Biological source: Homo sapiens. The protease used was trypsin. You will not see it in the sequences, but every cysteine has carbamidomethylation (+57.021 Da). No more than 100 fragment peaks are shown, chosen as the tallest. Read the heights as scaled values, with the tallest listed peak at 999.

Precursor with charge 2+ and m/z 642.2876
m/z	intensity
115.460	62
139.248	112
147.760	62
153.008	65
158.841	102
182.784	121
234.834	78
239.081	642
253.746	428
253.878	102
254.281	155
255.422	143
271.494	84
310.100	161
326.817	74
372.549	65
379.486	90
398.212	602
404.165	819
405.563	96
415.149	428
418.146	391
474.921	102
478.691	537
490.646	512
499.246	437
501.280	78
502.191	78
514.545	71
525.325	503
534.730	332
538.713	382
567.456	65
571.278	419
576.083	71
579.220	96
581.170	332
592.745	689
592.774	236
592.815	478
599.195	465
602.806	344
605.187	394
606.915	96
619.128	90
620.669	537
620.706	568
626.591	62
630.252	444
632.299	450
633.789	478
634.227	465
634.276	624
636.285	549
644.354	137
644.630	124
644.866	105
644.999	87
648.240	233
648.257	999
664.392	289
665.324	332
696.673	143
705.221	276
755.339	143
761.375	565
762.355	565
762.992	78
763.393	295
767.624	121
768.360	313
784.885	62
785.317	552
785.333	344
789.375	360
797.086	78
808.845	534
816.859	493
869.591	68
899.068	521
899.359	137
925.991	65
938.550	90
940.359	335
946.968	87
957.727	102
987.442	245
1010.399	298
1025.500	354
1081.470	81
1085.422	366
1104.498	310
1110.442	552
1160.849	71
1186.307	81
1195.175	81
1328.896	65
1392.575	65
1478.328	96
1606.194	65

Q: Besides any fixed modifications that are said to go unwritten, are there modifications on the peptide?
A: Yes, this peptide has phosphorylation on Y9.

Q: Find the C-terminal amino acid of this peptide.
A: R, arginine.

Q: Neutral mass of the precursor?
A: 1282.561 Da, obtained as 2 × (m/z − 1.00728).

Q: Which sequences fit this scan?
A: VVEGNHMVY(ph)R (very high, 99%)

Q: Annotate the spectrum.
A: {"418.146": "y2", "478.691": "y7^2", "499.246": "b5", "592.745": "y9^2", "648.257": "y4", "785.317": "y5", "899.359": "y6", "1085.422": "y8"}